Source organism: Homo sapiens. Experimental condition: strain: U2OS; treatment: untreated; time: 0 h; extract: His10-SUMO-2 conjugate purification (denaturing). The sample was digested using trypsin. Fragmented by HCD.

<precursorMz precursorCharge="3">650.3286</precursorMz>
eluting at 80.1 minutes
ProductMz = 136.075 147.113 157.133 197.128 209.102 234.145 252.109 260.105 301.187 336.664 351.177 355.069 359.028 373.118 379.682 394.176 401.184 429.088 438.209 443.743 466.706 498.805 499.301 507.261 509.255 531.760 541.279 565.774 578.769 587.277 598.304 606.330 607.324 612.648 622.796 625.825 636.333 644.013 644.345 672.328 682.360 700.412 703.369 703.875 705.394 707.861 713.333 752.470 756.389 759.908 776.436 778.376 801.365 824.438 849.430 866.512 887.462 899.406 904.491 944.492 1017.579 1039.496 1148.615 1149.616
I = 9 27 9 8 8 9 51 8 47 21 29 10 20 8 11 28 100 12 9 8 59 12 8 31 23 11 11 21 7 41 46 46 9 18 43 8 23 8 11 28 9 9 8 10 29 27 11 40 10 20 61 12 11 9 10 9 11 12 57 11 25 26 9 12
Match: [+43.0058]-AHVSPHEMLQAVVLC[+57.0215]SK
Confidence in the match: secure, 99%
Modified residues: carbamylation on the N-terminus and carbamidomethylation on C15
Calculated monoisotopic mass: 1947.9659 Da
Precursor error: -1.0 ppm
Matched intensity: 59%
Bond coverage: 15 of 16
Protein's organism: Homo sapiens
Neutral mass: 1947.964 Da
Order taken from the database: A1-H2
Assigned peaks:
* 147.113 = y1
* 234.145 = y2
* 252.109 = b2
* 336.664 = b6 2+
* 351.177 = b3
* 394.176 = y3
* 401.184 = b7 2+
* 438.209 = b4
* 443.743 = y8-H2O 2+
* 466.706 = b8 2+
* 507.261 = y4
* 578.769 = b10-NH3 2+
* 587.277 = b10 2+
* 606.330 = y5
* 622.796 = b11 2+
* 672.328 = b6
* 705.394 = y6
* 707.861 = y12 2+
* 756.389 = y13 2+
* 776.436 = y7
* 801.365 = b7
* 849.430 = y15 2+
* 887.462 = y8-NH3
* 904.491 = y8
* 1017.579 = y9
* 1148.615 = y10
* 1149.616 = y10 isotope